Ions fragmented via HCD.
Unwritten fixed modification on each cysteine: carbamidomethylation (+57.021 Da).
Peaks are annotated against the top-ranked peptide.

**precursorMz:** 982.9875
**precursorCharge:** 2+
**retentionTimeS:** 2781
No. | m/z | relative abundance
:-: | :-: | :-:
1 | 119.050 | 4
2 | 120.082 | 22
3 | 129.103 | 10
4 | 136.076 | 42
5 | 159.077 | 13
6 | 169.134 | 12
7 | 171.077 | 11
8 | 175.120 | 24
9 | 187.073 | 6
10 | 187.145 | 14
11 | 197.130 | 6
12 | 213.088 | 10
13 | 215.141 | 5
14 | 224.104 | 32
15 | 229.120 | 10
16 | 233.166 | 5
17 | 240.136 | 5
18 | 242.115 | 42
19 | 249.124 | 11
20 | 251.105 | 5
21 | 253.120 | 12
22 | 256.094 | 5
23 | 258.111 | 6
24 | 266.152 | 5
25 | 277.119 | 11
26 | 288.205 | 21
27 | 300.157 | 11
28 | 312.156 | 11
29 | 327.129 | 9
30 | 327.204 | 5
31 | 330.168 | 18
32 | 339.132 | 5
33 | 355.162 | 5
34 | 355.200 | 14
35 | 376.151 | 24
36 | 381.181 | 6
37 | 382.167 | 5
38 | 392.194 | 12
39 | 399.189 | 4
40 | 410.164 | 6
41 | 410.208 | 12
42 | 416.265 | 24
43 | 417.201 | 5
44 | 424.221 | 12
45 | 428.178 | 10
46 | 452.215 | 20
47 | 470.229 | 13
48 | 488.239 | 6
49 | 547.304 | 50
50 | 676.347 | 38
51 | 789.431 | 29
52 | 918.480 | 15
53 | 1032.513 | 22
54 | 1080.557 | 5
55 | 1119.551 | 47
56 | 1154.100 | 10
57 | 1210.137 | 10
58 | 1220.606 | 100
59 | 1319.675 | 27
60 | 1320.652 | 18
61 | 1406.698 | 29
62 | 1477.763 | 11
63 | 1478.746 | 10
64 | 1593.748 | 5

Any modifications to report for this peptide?
No modifications to list.

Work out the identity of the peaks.
m/z 1220.606: y10+
m/z 547.304: y4+
m/z 1119.551: y9+
m/z 242.115: b3-H2O+
m/z 676.347: y5+
m/z 789.431: y6+
m/z 1406.698: y12+
m/z 1319.675: y11+
m/z 175.120: y1+
m/z 416.265: y3+
m/z 1032.513: y8+
m/z 288.205: y2+
m/z 330.168: int TID
m/z 918.480: y7+
m/z 187.145: int TI-CO
m/z 355.200: b4-H2O+
m/z 159.077: b2+
m/z 470.229: b5-H2O+
m/z 300.157: int IDA
m/z 312.156: int TID-H2O
m/z 229.120: int ID
m/z 187.073: int DA
m/z 197.130: int TI-H2O
m/z 488.239: b5+
m/z 215.141: int TI
m/z 417.201: int STID

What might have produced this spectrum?
ASTIDASVTSNEIEMQLR 0.99